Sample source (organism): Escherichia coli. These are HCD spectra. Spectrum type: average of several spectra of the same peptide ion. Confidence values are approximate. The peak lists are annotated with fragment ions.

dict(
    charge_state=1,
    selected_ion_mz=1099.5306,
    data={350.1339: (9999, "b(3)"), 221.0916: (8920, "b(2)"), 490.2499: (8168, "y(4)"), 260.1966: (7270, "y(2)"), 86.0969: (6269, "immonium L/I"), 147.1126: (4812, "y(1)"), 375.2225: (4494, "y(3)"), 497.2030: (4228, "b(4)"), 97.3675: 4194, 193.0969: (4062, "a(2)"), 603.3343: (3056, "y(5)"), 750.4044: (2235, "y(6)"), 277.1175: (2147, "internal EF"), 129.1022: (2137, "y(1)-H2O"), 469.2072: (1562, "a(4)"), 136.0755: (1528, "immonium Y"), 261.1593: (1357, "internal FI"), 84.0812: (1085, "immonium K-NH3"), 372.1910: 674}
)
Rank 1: GYEFIN(deam)DIK
Reliability: 0.99
Mods: deamidation on N6
Molecular formula: C51H74N10O17
Monoisotopic mass: 1098.5233 Da
Stretches of unproven order: G1-Y2